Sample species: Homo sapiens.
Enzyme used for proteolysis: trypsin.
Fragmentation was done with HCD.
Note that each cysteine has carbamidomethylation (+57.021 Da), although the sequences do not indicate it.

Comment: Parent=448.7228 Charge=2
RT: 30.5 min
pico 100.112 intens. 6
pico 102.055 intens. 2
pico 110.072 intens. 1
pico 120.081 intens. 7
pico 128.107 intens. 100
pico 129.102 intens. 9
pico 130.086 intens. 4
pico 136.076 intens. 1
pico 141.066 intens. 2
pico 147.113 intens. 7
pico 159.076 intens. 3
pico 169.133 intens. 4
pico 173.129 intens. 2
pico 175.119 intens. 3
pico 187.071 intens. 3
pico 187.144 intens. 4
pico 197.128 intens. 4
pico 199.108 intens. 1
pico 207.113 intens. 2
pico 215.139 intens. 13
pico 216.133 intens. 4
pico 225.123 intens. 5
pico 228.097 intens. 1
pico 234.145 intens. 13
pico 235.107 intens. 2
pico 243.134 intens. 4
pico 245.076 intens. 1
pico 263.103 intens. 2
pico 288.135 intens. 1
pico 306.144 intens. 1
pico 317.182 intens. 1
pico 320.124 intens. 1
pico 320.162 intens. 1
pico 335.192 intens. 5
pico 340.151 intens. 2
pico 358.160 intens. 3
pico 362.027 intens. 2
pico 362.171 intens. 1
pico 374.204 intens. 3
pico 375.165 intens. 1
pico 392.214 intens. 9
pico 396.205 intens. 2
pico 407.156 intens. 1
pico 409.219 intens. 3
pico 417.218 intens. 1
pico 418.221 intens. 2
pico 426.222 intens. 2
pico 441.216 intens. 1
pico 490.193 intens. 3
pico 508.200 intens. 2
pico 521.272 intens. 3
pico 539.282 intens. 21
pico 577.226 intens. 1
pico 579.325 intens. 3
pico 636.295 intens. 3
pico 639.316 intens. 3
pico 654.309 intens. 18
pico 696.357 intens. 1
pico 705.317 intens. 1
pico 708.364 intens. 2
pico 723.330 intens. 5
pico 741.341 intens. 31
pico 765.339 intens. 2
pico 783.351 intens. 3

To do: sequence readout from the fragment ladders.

The precursor appears at m/z 448.7228 with charge 2+; its neutral mass is 895.431 Da.

y ladder, read from the C-terminal end, beginning with water plus a proton (19.018):
y1 147.113: +128.095 = K
y2 234.145: +87.032 = S
y3 335.192: +101.047 = T
y4 392.214: +57.022 = G
y5 539.282: +147.068 = F
y6 654.309: +115.027 = D
y7 741.341: +87.032 = S
MH+ minus the last y ion: 155.10 = L/I with the terminal +42.01

Starting from a proton (1.007), the b series reads from the N-terminus:
b2 243.134: +242.127 = a gap consistent with E + L/I, or K + N
b3 358.160: +115.026 = D

Matched peptide: [Acetyl]-ISDFGTSK. Calculated mass: 895.429 Da. The ladders do not distinguish L from I.

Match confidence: confident, 99%
Peak labels:
120.081 → imm. F
128.107 → a1
129.102 → y1-H2O
130.086 → y1-NH3
141.066 → internal GT-H2O
147.113 → y1
159.076 → internal GT
215.139 → a2
216.133 → y2-H2O
225.123 → b2-H2O
234.145 → y2
235.107 → internal DF-CO
243.134 → b2
263.103 → internal DF
288.135 → internal FGT-H2O
306.144 → internal FGT
317.182 → y3-H2O
320.124 → internal DFG
335.192 → y3
340.151 → b3-H2O
358.160 → b3
362.171 → y7-H2O²⁺
374.204 → y4-H2O
392.214 → y4
407.156 → internal SDFG
521.272 → y5-H2O
539.282 → y5
636.295 → y6-H2O
654.309 → y6
723.330 → y7-H2O
741.341 → y7